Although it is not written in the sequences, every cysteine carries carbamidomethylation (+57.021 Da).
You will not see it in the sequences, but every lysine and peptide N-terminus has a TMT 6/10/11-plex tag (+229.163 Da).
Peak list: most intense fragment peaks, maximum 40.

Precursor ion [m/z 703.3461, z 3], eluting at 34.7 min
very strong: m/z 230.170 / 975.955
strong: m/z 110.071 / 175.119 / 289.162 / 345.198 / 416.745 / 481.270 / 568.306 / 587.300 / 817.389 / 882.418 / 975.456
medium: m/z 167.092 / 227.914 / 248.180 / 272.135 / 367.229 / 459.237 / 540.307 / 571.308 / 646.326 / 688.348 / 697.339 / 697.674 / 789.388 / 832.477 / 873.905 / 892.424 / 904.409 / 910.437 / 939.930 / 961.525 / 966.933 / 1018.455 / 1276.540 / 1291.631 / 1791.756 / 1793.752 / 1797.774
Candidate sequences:
* DGGQTESNEEGKENR: 99%
Mods: only the fixed ones | Chemical formula: C78[13C]8H140N24[15N]2O35 | Calculated mass: 2107.0183 Da | Precursor error: -0.9 ppm | Share of listed intensity explained: 63% | Bond coverage: 11 of 14 | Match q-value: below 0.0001 | From protein: Ubiquitin-associated protein 2-like (UBAP2L, Q14157) | Order taken from the database: G11-E13
Ion assignments: 175.12 is y1 | 230.17 is intact tag | 272.14 is y2-NH3 | 289.16 is y2 | 345.20 is b1 | 416.75 is y5²⁺ | 459.24 is b3 | 481.27 is y6²⁺ | 587.30 is b4 | 646.33 is y9²⁺ | 688.35 is b5 | 697.34 is parent-H2O³⁺ | 697.67 is parent-NH3³⁺ | 789.39 is a6 | 817.39 is b6 | 832.48 is y5 | 873.91 is y14-NH3²⁺ | 882.42 is y14²⁺ | 904.41 is b7 | 910.44 is b13²⁺ | 961.53 is y6 | 1018.46 is b8 | 1276.54 is b10 | 1291.63 is y9

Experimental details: The sample was prepared from Homo sapiens. The protease here was trypsin. Fragmentation = HCD.